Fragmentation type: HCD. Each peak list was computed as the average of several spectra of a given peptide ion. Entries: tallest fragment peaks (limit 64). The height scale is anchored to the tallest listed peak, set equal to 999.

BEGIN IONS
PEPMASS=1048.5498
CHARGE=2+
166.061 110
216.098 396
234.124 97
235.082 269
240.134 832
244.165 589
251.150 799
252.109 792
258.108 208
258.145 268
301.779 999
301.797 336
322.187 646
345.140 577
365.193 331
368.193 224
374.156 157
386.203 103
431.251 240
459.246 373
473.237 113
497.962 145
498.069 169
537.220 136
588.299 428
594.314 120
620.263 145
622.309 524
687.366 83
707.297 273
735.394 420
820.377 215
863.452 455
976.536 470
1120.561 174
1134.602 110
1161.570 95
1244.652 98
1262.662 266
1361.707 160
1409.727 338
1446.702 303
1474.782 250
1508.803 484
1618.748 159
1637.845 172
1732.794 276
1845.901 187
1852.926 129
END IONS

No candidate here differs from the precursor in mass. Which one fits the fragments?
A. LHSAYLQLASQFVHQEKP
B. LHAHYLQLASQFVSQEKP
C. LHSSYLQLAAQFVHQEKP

(B)

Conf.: near certain, 99%
Ions assigned: SQ internal = 216.098, EK-H2O internal = 240.134, y2+ = 244.165, b2+ = 251.150, QE internal = 258.108, EK internal = 258.145, b3+ = 322.187, SQE internal = 345.140, QEK-H2O internal = 368.193, QEK internal = 386.203, a4+ = 431.251, b4+ = 459.246, SQEK internal = 473.237, y5+ = 588.299, a5+ = 594.314, b5+ = 622.309, y6+ = 687.366, b6+ = 735.394, b7+ = 863.452, b8+ = 976.536, y10+ = 1120.561, b10+ = 1134.602, b11-H2O+ = 1244.652, b11+ = 1262.662, y12+ = 1361.707, b12+ = 1409.727, y13+ = 1474.782, b13+ = 1508.803, y14+ = 1637.845, b16+ = 1852.926